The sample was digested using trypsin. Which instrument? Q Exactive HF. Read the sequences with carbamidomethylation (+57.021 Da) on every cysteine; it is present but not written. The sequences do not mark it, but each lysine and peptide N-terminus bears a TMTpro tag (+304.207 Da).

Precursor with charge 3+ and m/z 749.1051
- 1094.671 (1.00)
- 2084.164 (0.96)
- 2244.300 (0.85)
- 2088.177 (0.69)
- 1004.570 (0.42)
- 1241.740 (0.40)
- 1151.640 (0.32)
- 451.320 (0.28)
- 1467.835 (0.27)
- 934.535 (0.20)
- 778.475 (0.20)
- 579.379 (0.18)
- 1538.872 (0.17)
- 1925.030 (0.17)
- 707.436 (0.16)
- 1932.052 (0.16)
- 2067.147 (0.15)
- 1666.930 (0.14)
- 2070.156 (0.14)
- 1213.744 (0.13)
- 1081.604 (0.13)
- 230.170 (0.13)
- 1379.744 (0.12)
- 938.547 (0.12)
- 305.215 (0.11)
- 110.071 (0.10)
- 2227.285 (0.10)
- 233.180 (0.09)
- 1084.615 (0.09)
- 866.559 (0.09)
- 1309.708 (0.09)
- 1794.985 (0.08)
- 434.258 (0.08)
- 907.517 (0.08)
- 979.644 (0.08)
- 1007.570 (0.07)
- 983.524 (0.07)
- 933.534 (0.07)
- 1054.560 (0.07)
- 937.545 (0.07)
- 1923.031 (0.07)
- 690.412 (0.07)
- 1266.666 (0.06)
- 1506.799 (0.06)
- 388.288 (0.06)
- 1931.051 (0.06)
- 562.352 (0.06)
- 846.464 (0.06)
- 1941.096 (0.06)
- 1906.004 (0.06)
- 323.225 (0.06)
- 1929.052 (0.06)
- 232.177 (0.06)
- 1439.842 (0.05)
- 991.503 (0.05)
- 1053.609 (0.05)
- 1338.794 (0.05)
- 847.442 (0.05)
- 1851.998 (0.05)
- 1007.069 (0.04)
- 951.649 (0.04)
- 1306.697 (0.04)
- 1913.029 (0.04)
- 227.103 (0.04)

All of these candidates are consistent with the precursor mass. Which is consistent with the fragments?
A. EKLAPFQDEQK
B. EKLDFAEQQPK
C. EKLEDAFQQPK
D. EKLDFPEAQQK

Option D.

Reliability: confident
Peak annotations:
mz,ion
451.320,y1
579.379,y2
707.436,y3
778.475,y4
907.517,y5
1004.570,y6
1151.640,y7
1266.666,y8
1379.744,y9
434.258,b1
866.559,b2
979.644,b3
1094.671,b4
1241.740,b5
1338.794,b6
1467.835,b7
1538.872,b8
1666.930,b9
1794.985,b10
562.352,y2-NH3
690.412,y3-NH3
951.649,a3
1213.744,a5
1439.842,a7
227.103,PE internal
305.215,tag ion